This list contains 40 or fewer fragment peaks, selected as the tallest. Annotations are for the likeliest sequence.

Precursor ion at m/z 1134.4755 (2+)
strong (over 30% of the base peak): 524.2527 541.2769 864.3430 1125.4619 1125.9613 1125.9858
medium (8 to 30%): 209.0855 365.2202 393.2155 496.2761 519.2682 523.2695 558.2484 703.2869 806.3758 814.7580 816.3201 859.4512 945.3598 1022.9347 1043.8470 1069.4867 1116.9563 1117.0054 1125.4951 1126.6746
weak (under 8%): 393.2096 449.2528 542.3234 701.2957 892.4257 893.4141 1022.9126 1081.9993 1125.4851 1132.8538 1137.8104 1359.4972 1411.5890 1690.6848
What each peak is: 393.2155 [b4-17], 523.2695 [b5-18], 524.2527 [b5-17], 541.2769 [b5], 558.2484 [y10^2], 701.2957 [y6], 806.3758 [b8-17], 816.3201 [y7], 864.3430 [y15^2], 892.4257 [b9-18], 893.4141 [b9-17], 945.3598 [y8], 1125.4619 [p-18^2], 1125.9613 [p-17^2]
Candidate peptides: {"QPAIMPGQSY(+79.97)GLEDGSC(+57.02)SYK": "good, 85%"}
PTMs: phosphorylation on Y10 and carbamidomethylation on C17 | Elemental formula: C93H143N24O36PS2 | Precursor error: +3.9 ppm | Bond coverage: 5 of 19 | Protein: Heterogeneous nuclear ribonucleoprotein L (HNRNPL, P14866) | Protein positions: 456-475 | Taxon: Homo sapiens | Residues the ladder does not order: Q1-M5, P6-Y10, G11-L12, G15-K20

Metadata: The sample analysed here came from Homo sapiens. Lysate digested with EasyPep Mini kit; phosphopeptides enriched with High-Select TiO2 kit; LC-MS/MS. Sample details: strain: HEK293T; material: cell lysate; extract: TiO2 phosphopeptide enrichment. Peptides were generated by digestion with trypsin.